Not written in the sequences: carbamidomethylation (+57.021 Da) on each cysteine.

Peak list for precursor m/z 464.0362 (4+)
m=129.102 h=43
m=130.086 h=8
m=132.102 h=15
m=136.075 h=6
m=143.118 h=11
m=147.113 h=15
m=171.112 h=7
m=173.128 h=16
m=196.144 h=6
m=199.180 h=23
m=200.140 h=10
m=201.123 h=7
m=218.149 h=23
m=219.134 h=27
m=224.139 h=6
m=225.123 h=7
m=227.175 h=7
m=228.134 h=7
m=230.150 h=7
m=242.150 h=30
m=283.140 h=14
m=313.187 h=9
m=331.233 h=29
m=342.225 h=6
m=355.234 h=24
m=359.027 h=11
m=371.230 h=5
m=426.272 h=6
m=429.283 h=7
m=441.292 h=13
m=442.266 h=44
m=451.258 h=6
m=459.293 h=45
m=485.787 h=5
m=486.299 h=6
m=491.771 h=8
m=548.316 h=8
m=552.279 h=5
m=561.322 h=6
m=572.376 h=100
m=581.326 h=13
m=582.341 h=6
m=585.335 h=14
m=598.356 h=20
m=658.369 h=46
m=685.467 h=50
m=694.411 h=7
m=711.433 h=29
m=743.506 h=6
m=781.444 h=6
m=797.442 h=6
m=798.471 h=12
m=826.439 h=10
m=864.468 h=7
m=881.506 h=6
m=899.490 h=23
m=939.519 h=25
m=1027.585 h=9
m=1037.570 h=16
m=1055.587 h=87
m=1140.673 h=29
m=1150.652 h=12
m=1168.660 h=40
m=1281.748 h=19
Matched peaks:
147.113	y1
218.149	y2
331.233	y3
459.293	y4
572.376	y5
685.467	y6
230.150	b2
429.283	b4
899.490	b9
1055.587	b11
1168.660	b12
1281.748	b13
129.102	y1-H2O
130.086	y1-NH3
200.140	y2-H2O
201.123	y2-NH3
442.266	y4-NH3
171.112	b3-NH3²⁺
1037.570	b11-H2O
1150.652	b12-H2O
1027.585	a11
1140.673	a12
199.180	int LL-CO
227.175	int LL
242.150	int IQ
283.140	int PGQ
313.187	int QLA
355.234	int LIQ
371.230	int TVGL
426.272	int IQLA
Best candidate: TKKAPGQSTVGLLIQLAK
Est. probability: 0.99
PTMs: none; Calculated monoisotopic mass: 1852.1146 Da; Precursor mass error: +0.6 ppm; Observed mass: 1852.116 Da; Order not shown by the fragments: T1-K2, K3-A4, P5-T9, V10-G11

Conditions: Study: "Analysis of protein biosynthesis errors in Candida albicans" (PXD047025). Sample from Candida albicans. Recorded for this sample: strain: T0; genotype: wild type; material: cells; medium: YPD; time: exponential phase (OD 1.0-1.5). Enzymatic digestion was performed using trypsin. Instrument: Q Exactive.